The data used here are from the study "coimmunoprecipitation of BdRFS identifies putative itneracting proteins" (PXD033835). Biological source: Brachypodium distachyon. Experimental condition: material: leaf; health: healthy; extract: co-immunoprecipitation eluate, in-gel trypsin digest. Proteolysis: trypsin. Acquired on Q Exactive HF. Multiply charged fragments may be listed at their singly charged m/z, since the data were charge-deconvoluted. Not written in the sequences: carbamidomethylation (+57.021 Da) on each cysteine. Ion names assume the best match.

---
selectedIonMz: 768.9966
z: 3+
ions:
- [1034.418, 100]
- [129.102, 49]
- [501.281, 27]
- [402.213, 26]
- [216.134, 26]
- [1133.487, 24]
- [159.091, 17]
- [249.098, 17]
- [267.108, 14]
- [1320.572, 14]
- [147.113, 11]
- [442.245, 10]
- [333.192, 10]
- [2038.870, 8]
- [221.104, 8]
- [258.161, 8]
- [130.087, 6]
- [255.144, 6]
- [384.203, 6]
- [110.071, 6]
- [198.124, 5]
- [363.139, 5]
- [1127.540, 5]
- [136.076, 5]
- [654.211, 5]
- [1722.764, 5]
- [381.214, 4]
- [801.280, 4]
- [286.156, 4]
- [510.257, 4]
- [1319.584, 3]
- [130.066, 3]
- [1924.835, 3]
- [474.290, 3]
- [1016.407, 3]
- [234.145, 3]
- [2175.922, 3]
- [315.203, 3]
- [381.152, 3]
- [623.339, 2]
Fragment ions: y1 +K (147.113) | y2 +W (333.192) | y8 (1127.540) | y13 (1722.764) | y15 +S(fo)S (1924.835) | y16 +N (2038.870) | y17 +H (2175.922) | b2 +EH (267.108) | b3 +N (381.152) | y1-H2O (129.102) | y1-NH3 (130.087) | b2-H2O (249.098) | b3-H2O (363.139) | imm. H (110.071) | imm. Y (136.076) | imm. W (159.091)
Assignment: EHNS(fo)SPGYYDGRYWTMWK
Confidence: long shot, 20%
Competing matches: EHNSS(fo)PGYYDGRYWTMWK [long shot, 20%]